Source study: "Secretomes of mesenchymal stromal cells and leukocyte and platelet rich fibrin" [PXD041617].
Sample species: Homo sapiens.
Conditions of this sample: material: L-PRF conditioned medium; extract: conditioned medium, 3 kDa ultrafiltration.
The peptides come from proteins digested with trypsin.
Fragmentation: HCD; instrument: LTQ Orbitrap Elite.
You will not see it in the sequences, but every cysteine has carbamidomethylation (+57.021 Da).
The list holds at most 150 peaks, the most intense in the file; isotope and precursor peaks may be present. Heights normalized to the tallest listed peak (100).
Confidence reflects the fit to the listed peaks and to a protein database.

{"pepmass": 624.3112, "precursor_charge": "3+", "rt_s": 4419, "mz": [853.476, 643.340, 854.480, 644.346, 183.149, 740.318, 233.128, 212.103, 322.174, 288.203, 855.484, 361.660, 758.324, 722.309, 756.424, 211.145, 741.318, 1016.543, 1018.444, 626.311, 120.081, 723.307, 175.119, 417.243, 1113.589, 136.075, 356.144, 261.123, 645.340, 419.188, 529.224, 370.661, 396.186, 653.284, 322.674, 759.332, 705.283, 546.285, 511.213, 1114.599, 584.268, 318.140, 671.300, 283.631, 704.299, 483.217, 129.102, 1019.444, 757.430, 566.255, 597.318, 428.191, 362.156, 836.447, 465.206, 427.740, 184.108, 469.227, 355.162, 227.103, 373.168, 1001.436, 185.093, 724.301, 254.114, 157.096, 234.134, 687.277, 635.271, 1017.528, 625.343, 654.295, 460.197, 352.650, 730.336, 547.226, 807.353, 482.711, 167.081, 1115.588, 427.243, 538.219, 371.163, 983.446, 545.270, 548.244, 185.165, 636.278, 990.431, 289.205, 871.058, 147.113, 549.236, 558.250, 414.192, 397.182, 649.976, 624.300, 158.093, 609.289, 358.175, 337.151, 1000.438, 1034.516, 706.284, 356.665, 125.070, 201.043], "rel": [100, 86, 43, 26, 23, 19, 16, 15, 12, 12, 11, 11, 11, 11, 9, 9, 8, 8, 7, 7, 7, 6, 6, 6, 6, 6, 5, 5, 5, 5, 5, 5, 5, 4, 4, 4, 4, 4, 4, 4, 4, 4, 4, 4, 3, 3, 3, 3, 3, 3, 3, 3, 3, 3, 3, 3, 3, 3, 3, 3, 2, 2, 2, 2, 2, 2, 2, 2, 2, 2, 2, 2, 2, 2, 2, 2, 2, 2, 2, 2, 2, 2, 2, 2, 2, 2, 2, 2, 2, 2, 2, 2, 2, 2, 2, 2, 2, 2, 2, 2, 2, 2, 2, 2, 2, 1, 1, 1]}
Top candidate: PNPSSTSSPYPLPEEIR
Reliability: 99%
Alternative assignments: n/a
Modifications: none
Formula: C82H127N21O29
Calculated monoisotopic mass: 1869.9109 Da
Bond coverage: 14 of 16
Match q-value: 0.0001
Source protein: Src kinase-associated phosphoprotein 2 (SKAP2, O75563)
Location: 2-18
Species: Homo sapiens
Observed mass: 1869.912 Da
Labelled peaks:
m/z 175.119: y1+ +R
m/z 288.203: y2+ +I
m/z 417.243: y3+ +E
m/z 546.285: y4+ +E
m/z 643.340: y5+ +P
m/z 322.174: y5++
m/z 756.424: y6+ +L
m/z 853.476: y7+ +P
m/z 427.243: y7++
m/z 1016.543: y8+ +Y
m/z 1113.589: y9+ +P
m/z 212.103: b2+ +PN
m/z 396.186: b4+ +PS
m/z 483.217: b5+ +S
m/z 584.268: b6+ +T
m/z 671.300: b7+ +S
m/z 758.324: b8+ +S
m/z 1018.444: b10+ +PY
m/z 158.093: y1-NH3+
m/z 626.311: y5-NH3+
m/z 836.447: y7-NH3+
m/z 465.206: b5-H2O+
m/z 566.255: b6-H2O+
m/z 653.284: b7-H2O+
m/z 740.318: b8-H2O+
m/z 1000.438: b10-H2O+
m/z 1001.436: b10-NH3+
m/z 184.108: a2+
m/z 730.336: a8+
m/z 157.096: internal-PS-CO
m/z 167.081: internal-PS-H2O
m/z 183.149: internal-PL-CO
m/z 185.093: internal-PS
m/z 211.145: internal-PL
m/z 227.103: internal-PE
m/z 233.128: internal-PY-CO
m/z 261.123: internal-PY
m/z 356.144: internal-PEE
m/z 358.175: internal-PYP
m/z 373.168: internal-PSST
m/z 469.227: internal-LPEE
m/z 136.075: imm Y
m/z 234.134: internal-PY-CO 13C
m/z 289.205: y2+ 13C
m/z 322.674: y5++ 13C
m/z 644.346: y5+ 13C
m/z 741.318: b8-H2O+ 13C
m/z 757.430: y6+ 13C
m/z 759.332: b8+ 13C
m/z 854.480: y7+ 13C
m/z 855.484: y7+ 13C2
m/z 1019.444: b10+ 13C
m/z 1114.599: y9+ 13C